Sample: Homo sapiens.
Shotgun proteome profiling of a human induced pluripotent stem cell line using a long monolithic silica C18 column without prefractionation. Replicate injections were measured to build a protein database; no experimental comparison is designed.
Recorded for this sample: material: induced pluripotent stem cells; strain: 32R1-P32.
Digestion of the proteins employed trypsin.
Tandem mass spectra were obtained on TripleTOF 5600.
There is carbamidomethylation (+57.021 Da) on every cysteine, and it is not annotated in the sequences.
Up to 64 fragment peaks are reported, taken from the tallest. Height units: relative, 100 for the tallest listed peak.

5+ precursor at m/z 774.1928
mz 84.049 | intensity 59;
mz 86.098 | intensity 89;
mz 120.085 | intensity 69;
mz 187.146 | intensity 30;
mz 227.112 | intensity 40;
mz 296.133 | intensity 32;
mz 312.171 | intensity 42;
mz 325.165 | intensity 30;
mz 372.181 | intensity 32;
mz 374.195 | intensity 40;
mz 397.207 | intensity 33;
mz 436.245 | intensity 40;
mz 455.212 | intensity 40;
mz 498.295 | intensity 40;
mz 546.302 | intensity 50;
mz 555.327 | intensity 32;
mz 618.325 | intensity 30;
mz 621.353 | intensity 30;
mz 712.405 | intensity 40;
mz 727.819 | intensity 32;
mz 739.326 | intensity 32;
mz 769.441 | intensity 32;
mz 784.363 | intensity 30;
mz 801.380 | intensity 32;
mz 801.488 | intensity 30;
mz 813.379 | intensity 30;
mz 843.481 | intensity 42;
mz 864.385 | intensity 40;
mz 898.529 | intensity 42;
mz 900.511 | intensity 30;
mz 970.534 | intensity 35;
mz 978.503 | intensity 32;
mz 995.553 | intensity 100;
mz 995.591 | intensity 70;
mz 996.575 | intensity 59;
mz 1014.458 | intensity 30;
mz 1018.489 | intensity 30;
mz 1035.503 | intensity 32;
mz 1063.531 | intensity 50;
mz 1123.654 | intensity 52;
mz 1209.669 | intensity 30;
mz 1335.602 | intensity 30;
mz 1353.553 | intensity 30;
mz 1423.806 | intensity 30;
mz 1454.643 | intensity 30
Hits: {"TNAANIHSGDDWATLFTLLECIGSGVKPPAALQATAR": 0.60, "another sequence or form": 0.40}
Fragment annotation: 86.098 imm. L/I | 546.302 y5 | 712.405 y15^2+ | 727.819 b14^2+ | 784.363 b15^2+ | 995.553 y10 | 1123.654 y11 | 1423.806 y15 | 1454.643 b14